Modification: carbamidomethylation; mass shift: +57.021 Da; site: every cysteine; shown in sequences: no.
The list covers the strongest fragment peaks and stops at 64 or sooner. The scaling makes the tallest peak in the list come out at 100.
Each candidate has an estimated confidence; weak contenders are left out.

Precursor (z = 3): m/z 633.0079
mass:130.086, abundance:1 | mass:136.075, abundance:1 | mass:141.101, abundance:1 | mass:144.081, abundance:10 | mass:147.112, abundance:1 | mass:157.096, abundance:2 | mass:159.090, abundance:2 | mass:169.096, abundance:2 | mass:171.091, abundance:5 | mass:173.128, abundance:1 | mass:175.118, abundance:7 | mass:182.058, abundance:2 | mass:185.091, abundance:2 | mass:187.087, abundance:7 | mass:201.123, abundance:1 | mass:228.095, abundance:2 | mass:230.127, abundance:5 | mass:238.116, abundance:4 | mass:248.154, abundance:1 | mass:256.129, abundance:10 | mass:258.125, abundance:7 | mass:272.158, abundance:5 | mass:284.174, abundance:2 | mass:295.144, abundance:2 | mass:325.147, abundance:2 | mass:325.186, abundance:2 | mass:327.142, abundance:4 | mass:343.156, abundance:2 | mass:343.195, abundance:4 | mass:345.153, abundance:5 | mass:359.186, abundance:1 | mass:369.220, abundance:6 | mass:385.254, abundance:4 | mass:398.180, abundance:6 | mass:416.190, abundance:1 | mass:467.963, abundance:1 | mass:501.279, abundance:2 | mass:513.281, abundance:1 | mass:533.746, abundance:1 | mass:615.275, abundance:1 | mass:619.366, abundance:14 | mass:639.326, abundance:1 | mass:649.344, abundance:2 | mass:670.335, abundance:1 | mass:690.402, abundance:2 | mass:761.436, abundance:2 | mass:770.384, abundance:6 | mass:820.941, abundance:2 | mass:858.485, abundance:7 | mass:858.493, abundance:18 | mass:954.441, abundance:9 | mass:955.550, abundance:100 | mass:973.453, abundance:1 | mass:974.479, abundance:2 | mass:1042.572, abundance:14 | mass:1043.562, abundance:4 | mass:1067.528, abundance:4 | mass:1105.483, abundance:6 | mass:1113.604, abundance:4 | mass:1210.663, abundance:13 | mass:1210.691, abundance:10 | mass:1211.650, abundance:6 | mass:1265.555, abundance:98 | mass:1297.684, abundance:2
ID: AWSALASPASPPAAPHPLR (confident)
Modified residues: none
Theoretical neutral mass: 1896.0006 Da
Mass error: +0.7 ppm
Matched intensity: 54%
Cleavages seen: 14 of 18
Precursor neutral mass: 1896.002 Da
Residues the ladder does not order: A1-W2, L5-A6, P15-H16, P17-L18
Peaks accounted for: y1 175.118, y3 385.254, y5 619.366, y6 690.402, y7 761.436, y8 858.493, y9 955.550, y10 1042.572, y11 1113.604, y12 1210.663, y13 1297.684, y13 2+ 649.344, b2 258.125, b3 345.153, b4 416.190, y10-NH3 2+ 513.281, b3-H2O 327.142, b4-H2O 398.180, a2 230.127, internal PA-CO 141.101, internal SP-CO 157.096, internal PA 169.096, internal SP 185.091, internal ASP-H2O 238.116, internal ASP 256.129, internal SAL 272.158, internal SPAS 343.156, internal SALA 343.195, imm(W) 159.090

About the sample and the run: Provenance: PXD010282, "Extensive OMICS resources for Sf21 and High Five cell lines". Species in the dataset: Spodoptera frugiperda and Trichoplusia ni. Recorded for this sample: strain: High Five; material: cells; extract: tryptic peptides, high pH reversed-phase prefractionated; method: MaxQuant Andromeda peak list, HCD FTMS. Proteins were cut into peptides with trypsin. Fragments with a clear isotope pattern were recalculated as singly charged ions.